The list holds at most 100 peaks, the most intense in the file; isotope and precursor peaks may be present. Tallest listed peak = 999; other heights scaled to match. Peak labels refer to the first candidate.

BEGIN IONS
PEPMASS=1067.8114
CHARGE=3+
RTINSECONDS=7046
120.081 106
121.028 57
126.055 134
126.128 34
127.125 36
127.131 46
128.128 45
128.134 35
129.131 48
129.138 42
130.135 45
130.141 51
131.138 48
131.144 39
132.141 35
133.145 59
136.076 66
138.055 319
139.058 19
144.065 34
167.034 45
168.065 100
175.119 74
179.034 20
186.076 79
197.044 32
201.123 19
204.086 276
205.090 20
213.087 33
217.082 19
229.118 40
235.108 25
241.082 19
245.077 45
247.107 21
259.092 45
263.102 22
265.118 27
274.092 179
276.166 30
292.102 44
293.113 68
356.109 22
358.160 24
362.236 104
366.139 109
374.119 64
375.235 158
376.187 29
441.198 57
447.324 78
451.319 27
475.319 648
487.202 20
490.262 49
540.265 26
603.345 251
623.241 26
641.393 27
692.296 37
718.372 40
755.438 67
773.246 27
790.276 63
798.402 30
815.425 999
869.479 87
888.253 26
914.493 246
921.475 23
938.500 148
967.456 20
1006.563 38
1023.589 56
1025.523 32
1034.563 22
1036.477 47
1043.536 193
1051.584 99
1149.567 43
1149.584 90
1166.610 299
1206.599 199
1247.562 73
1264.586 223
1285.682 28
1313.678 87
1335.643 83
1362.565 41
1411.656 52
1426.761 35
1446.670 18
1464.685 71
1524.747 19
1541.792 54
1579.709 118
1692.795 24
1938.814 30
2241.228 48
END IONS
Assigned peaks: 175.119 y1, 276.166 y2, 375.235 y3, 490.262 y4, 603.345 y5, 718.372 y6, 815.425 y7, 914.493 y8, 1043.536 y9, 1206.599 y10, 1335.643 y11, 1464.685 y12, 1579.709 y13, 1692.795 y14, 362.236 b1, 475.319 b2, 967.456 b6, 1362.565 b9, 798.402 y7-NH3, 1025.523 y9-H2O, 1446.670 y12-H2O, 641.393 b4-H3PO4, 755.438 b5-H3PO4, 869.479 b6-H3PO4, 1036.477 b7-H3PO4, 1149.567 b8-H3PO4, 1264.586 b9-H3PO4, 1411.656 b10-H3PO4, 1524.747 b11-H3PO4, 447.324 a2, 201.123 internal VT, 213.087 internal PD, 217.082 internal DE-CO, 229.118 internal LD, 235.108 internal DF-CO, 241.082 internal EE-H2O, 245.077 internal DE, 259.092 internal EE, 263.102 internal DF, 265.118 internal EY-CO, 293.113 internal EY, 356.109 internal DEE-H2O, 358.160 internal LDE, 374.119 internal DEE, 376.187 internal LDF, 441.198 internal EVPD, 487.202 internal LDEE, 540.265 internal PDLDV, 120.081 imm F, 136.076 imm Y, 126.128 reporter ion, 127.125 reporter ion, 127.131 reporter ion, 128.128 reporter ion, 128.134 reporter ion, 129.131 reporter ion, 129.138 reporter ion, 130.135 reporter ion, 130.141 reporter ion, 131.138 reporter ion, 131.144 reporter ion, 132.141 reporter ion, 133.145 reporter ion
Suggested sequence: (+304.21)-GLPS(+79.97)NNS(+79.97)LDFLDEEYEVPDLDVTR (99%)
Modifications: a TMTpro tag on the N-terminus, phosphorylation on S4 and phosphorylation on S7; Theoretical neutral mass: 3200.4164 Da; Protein: cGMP-dependent 3',5'-cyclic phosphodiesterase (Pde2a, Q01062); Organism: Rattus norvegicus; Precursor neutral mass: 3200.412 Da; Order not fixed by the main ion series: P3-N6, S7-D9

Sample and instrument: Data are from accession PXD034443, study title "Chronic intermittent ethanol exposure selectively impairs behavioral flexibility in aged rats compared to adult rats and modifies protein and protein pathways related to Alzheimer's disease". The sample was taken from Rattus norvegicus. Recorded for this sample: material: hippocampus; time: young adult (8 weeks old at start); extract: phosphopeptide enrichment; tmt mix: ethanol gavage and water gavage rats; fraction: 3. The proteins had been digested by trypsin. Instrument: Q Exactive HF.